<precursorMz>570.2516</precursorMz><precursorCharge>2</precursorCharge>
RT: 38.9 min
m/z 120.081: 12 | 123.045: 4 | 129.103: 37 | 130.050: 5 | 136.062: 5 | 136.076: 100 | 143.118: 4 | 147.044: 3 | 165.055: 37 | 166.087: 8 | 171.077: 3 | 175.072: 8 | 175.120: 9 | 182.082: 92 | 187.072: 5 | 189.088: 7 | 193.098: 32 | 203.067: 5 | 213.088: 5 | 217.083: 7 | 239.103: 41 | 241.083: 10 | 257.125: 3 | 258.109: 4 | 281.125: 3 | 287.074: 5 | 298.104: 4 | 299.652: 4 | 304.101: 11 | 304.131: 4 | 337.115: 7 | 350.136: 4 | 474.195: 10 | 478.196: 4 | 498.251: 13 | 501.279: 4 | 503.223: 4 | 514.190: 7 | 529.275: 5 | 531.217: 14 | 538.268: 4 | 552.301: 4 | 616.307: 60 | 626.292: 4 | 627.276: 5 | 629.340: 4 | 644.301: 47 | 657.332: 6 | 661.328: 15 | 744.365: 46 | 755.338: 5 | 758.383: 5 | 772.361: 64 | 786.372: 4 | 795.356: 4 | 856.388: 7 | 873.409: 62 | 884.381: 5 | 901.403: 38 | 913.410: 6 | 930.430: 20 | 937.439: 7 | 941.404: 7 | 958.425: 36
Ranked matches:
1. DSDRGLQEGY [secure, 99%]
Calculated monoisotopic mass: 1138.4891 Da
Error: -0.4 ppm
Explained intensity: 69%
Bond coverage: 7 of 9
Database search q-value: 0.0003
Protein's organism: Homo sapiens
Precursor neutral mass: 1138.489 Da
Fragment annotation: immonium Y = 136.076; a2 = 175.072; y1 = 182.082; EG internal = 187.072; b2 = 203.067; y2 = 239.103; QE internal = 258.109; y3-18 = 350.136; b4 = 474.195; y4-18 = 478.196; a5 = 503.223; b5-17 = 514.190; b5 = 531.217; a6 = 616.307; b6-18 = 626.292; b6-17 = 627.276; b6 = 644.301; a7 = 744.365; b7-17 = 755.338; b7 = 772.361; a8 = 873.409; b8-17 = 884.381; b8 = 901.403; a9 = 930.430; y8 = 937.439; b9-17 = 941.404; b9 = 958.425

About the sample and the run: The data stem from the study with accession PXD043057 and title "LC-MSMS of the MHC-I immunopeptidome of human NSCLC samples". Sample species: Homo sapiens. Experimental condition: material: lung tumor tissue; clinical group: non-small cell lung carcinoma; extract: MHC class I immunoprecipitation (W6/32), eluted peptides. The peptides were measured without protease digestion. Acquired on orbitrap.